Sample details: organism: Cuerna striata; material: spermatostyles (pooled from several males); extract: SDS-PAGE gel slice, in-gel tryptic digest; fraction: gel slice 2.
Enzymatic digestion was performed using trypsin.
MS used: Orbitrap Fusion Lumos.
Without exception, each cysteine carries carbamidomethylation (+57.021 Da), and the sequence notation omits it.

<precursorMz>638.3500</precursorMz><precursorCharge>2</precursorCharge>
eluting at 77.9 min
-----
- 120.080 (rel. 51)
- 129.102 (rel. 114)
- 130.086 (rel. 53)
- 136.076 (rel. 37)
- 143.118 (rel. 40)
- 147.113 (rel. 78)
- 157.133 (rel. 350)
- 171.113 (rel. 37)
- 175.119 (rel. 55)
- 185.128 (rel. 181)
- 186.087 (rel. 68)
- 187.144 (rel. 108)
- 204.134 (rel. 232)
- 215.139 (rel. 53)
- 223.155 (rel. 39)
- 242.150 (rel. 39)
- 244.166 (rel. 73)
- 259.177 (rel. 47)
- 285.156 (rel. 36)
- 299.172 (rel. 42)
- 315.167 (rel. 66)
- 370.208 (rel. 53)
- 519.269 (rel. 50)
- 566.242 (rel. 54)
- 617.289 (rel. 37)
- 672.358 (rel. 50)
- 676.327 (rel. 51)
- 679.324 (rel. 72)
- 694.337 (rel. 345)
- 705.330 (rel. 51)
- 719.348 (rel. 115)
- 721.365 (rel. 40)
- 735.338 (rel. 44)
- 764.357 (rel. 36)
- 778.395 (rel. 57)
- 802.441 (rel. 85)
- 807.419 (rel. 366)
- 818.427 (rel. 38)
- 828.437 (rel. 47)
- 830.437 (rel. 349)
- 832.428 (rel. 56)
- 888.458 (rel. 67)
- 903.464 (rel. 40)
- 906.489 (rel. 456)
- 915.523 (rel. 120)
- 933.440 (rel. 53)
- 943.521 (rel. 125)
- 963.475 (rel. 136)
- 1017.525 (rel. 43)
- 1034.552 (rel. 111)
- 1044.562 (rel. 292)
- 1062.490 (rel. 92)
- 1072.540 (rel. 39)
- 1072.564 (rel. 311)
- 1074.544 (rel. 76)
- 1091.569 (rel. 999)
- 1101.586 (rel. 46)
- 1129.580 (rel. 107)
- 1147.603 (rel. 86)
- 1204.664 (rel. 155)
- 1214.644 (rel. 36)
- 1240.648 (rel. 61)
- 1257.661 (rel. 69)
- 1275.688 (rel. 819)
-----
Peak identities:
| m/z | ion |
|---|---|
| 147.113 | y1 +K |
| 204.134 | y2 +G |
| 694.337 | y6 |
| 807.419 | y7 +L |
| 906.489 | y8 +V |
| 1034.552 | y9 +Q |
| 1091.569 | y10 +G |
| 1204.664 | y11 +L |
| 185.128 | b2 +AL |
| 242.150 | b3 +G |
| 370.208 | b4 +Q |
| 830.437 | b8 |
| 943.521 | b9 +L |
| 1072.564 | b10 +E |
| 1129.580 | b11 +G |
| 129.102 | y1-H2O |
| 130.086 | y1-NH3 |
| 315.167 | y3-H2O |
| 676.327 | y6-H2O |
| 1017.525 | y9-NH3 |
| 1074.544 | y10-NH3 |
| 157.133 | a2 |
| 802.441 | a8 |
| 915.523 | a9 |
| 1044.562 | a10 |
| 1101.586 | a11 |
| 1275.688 | prec |
| 143.118 | internal LG-CO |
| 171.113 | internal LG |
| 186.087 | internal GQ |
| 285.156 | internal GQV |
| 299.172 | internal LGQ |
Best candidate: ALGQVLPELEGK plus a sodium ion in place of a proton (+21.982 Da), site not determined
ID confidence: 0.90
Neutral mass: 1274.685 Da